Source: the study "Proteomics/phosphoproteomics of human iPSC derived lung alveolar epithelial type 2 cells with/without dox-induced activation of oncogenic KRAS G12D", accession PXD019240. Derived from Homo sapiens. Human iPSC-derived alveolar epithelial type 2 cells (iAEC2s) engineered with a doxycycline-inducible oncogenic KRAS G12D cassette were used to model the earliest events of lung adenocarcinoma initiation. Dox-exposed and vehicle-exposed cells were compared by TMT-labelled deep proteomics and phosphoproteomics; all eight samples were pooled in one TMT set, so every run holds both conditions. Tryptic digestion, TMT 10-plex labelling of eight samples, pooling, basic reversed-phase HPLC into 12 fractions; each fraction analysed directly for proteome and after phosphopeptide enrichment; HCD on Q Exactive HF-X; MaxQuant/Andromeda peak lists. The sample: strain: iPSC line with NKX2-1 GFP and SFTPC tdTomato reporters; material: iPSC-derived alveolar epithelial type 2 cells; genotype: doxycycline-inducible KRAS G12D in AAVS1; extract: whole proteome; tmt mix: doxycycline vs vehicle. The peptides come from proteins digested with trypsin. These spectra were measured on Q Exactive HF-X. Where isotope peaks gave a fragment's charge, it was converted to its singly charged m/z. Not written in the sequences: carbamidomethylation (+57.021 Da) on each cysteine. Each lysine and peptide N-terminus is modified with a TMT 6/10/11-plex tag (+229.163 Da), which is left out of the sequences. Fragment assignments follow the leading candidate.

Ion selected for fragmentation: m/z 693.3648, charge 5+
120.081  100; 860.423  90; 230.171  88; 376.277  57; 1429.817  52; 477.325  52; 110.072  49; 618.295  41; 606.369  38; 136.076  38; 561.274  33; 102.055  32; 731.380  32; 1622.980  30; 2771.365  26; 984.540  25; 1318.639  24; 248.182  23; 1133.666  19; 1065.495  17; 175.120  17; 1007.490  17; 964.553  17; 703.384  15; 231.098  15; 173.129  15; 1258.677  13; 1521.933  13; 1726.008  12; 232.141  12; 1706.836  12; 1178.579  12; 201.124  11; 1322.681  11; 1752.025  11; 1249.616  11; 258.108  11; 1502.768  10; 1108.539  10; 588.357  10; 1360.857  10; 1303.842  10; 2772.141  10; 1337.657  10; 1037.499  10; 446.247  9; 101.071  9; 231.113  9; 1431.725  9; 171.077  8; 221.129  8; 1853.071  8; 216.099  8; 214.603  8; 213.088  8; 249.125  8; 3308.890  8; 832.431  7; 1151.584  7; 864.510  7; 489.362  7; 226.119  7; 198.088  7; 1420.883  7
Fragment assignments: 376.28 -> y(1) +K, 477.33 -> y(2) +T, 606.37 -> y(3) +E, 964.55 -> y(7), 1420.88 -> y(9) +KV, 1521.93 -> y(10) +T, 1622.98 -> y(11) +T, 1752.03 -> y(12) +E, 1853.07 -> y(13) +T, 446.25 -> b(2) +SE, 588.36 -> y(3)-H2O, 198.09 -> GSA-H2O internal, 216.10 -> GSA internal, 102.06 -> Imm-E, 120.08 -> Imm-F, 230.17 -> whole tag
Likeliest peptide: SENGLEFTSSGSANTETTKVTGSLETK
Probability: 90%
PTMs: only the fixed ones
Elemental formula: C138[13C]12H247N34[15N]3O55
Mass error: -3.0 ppm
Explained intensity: 37%
Protein match: Non-selective voltage-gated ion channel VDAC1 (VDAC1, P21796)
Protein positions: 35-61
Stretches of unproven order: S1-E2, N3-N14, K19-V20, T21-L24